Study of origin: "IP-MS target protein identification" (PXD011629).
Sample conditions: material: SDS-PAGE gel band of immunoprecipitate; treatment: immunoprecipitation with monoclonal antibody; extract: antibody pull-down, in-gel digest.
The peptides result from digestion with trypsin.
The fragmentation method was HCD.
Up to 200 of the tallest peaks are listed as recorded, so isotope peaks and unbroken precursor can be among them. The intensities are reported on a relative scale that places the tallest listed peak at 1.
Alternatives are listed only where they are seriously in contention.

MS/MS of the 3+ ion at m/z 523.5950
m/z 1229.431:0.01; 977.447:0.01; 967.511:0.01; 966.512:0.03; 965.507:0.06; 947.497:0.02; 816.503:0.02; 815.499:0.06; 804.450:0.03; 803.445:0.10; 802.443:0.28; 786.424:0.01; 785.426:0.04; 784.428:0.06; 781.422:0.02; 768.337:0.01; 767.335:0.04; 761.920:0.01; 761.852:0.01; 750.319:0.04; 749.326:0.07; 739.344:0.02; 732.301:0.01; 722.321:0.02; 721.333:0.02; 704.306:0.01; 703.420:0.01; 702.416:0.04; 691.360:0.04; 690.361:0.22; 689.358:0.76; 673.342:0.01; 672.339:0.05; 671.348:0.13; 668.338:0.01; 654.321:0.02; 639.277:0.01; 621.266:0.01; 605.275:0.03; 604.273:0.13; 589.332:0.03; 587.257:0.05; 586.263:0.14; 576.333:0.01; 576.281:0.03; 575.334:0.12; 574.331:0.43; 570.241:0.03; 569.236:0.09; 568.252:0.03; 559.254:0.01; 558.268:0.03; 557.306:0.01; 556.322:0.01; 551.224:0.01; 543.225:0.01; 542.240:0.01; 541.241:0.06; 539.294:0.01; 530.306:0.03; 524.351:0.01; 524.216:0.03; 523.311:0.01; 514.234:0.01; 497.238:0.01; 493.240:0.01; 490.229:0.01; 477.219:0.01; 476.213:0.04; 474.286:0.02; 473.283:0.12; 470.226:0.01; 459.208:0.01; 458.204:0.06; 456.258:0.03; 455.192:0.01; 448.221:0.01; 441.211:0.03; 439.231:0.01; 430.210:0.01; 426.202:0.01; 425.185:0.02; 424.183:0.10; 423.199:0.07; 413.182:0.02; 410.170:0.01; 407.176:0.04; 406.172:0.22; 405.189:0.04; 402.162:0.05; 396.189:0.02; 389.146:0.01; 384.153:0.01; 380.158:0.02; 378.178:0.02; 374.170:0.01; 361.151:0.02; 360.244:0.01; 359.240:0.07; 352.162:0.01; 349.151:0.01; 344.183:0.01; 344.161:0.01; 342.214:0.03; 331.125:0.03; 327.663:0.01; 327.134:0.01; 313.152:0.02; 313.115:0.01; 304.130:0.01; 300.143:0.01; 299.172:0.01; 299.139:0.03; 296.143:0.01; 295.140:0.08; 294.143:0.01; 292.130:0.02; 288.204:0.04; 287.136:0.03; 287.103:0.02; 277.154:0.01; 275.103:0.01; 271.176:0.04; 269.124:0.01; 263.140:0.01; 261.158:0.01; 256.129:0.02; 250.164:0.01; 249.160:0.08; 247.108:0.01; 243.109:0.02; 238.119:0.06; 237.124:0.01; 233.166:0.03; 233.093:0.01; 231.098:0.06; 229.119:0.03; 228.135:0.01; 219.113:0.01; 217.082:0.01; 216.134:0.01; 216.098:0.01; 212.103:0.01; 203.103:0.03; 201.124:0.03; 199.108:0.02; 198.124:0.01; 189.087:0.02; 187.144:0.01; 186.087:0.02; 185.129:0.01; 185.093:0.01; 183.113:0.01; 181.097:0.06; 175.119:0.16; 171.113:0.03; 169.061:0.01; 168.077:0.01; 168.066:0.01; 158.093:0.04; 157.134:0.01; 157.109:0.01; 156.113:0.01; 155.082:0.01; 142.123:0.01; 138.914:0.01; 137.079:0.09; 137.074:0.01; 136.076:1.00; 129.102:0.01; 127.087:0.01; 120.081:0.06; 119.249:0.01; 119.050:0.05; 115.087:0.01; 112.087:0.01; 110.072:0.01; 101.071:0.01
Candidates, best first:
1. QGGPTYYIDTNALR (secure, 99%)
Modifications: none; Chemical formula: C69H105N19O23; Calculated monoisotopic mass: 1567.7631 Da; Error: +0.1 ppm; Matched intensity: 73%; Protein match: Actin-like protein 6A (ACTL6A, O96019); Species: Homo sapiens
Matched peaks: a1 101.071, imm R-NH3 112.087, internal GP-CO 127.087, imm Y 136.076, imm Y 13C 137.079, internal GP 155.082, y1-H2O 157.109, internal AL-CO 157.134, a2 158.093, b2-H2O 168.077, b2-NH3 169.061, internal PT-CO 171.113, y1 175.119, internal PT-H2O 181.097, internal AL 185.129, b2 186.087, internal DT-CO 189.087, internal PT 199.108, internal ID-CO 201.124, internal GGP 212.103, internal TN 216.098, internal DT 217.082, internal ID 229.119, internal GPT-H2O 238.119, b3 243.109, internal YI-CO 249.160, internal YI-CO 13C 250.164, internal GPT 256.129, internal TNA-H2O 269.124, y2-NH3 271.176, internal YI 277.154, internal TNA 287.136, y2 288.204, internal YY-CO 299.139, internal NAL 299.172, internal YY-CO 13C 300.143, internal DTN-H2O 313.115, internal GGPT 313.152, internal YY 327.134, internal DTN 331.125, y3-NH3 342.214, y3 359.240, y3 13C 360.244, internal DTNA 402.162, b5-H2O 423.199, b5-NH3 424.183, b5-NH3 13C 425.185, b5 441.211, y4-NH3 456.258, y4 473.283, y4 13C 474.286, y5-H2O 556.322, y5-NH3 557.306, y5 574.331, y5 13C 575.334, a6 576.281, y5 13C2 576.333, b6-H2O 586.263, b6 604.273, b6 13C 605.275, y6-H2O 671.348, y6 689.358, y6 13C 690.361, y6 13C2 691.360, a7 739.344, b7-H2O 749.326, b7 767.335, b7 13C 768.337, y7-H2O 784.428, y7-H2O 13C 785.426, y7-H2O 13C2 786.424, y7 802.443, y7 13C 803.445, y7 13C2 804.450, y8-H2O 947.497, y8 965.507, y8 13C 966.512, y8 13C2 967.511